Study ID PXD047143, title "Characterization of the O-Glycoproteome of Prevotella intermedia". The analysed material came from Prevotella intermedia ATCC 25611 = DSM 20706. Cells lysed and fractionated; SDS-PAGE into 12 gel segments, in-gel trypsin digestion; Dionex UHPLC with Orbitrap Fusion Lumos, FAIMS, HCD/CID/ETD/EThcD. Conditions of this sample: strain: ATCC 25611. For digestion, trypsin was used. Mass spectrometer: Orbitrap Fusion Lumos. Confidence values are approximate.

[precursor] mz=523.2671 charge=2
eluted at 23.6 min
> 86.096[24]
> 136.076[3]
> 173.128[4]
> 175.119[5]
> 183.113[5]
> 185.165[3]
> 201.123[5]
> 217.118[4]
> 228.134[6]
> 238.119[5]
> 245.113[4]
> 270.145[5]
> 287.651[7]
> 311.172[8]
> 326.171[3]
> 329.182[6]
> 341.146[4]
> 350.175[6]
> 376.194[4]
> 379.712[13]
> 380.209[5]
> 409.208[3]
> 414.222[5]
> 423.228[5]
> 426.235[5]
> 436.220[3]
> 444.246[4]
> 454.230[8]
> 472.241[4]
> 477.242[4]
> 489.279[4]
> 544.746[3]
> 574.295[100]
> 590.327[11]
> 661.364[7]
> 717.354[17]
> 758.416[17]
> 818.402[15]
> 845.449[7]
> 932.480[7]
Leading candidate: GGLTE[+14.0157]PGGTSR (good)
Modifications: methylation on E5 | Molecular formula: C42H72N14O17 | Share of listed intensity explained: 62% | Bond coverage: 5 of 10 | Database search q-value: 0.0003
Assignments: y6 574.295, imm L/I 86.096, y7 717.354, y8 818.402, b5-H2O 454.230, b4-H2O 311.172, y6++ 287.651, b4 329.182, b3 228.134, y7-H2O++ 350.175, y1 175.119, internal TE[+14.0157]-CO 217.118, y5 477.242, internal TE[+14.0157] 245.113, b5 472.241, a5 444.246